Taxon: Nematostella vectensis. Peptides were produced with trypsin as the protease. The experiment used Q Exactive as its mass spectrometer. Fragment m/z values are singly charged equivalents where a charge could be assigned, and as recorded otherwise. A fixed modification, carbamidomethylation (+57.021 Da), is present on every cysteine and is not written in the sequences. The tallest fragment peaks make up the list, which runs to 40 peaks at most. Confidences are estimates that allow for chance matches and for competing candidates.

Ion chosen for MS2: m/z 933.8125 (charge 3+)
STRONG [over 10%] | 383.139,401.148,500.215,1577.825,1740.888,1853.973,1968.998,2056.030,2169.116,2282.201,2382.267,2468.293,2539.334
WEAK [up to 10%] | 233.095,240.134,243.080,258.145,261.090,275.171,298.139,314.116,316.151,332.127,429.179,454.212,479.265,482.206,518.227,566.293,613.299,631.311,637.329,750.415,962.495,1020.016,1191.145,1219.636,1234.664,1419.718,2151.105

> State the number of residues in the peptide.
26 residues.

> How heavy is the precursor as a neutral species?
2798.416 Da, from (m/z − 1.00728) × 3.

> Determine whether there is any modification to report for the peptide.
Negative.

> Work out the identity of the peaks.
275.171,y2
479.265,y4
240.134,y4^2+
566.293,y5
637.329,y6
750.415,y7
962.495,y9
1219.636,y11
1577.825,y15
1740.888,y16
1853.973,y17
1968.998,y18
2056.030,y19
2169.116,y20
2282.201,y21
1191.145,y22^2+
2468.293,y23
1234.664,y23^2+
2539.334,y24
261.090,b2
332.127,b3
518.227,b5
631.311,b6
258.145,y2-NH3
1020.016,y19-NH3^2+
2151.105,y20-H2O
243.080,b2-H2O
314.116,b3-H2O
401.148,b4-H2O
500.215,b5-H2O
613.299,b6-H2O
233.095,a2
298.139,int ISD-H2O
316.151,int ISD

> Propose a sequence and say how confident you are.
EMASVLISDLYGSTLTRPDIASGFQK
Reliability: 0.99
Lower-ranked matches: -

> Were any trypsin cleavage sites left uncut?
Missed cleavages: none.

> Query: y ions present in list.
y2, y4, y5, y6, y7, y9, y11, y15, y16, y17, y18, y19, y20, y21, y22, y23 and y24.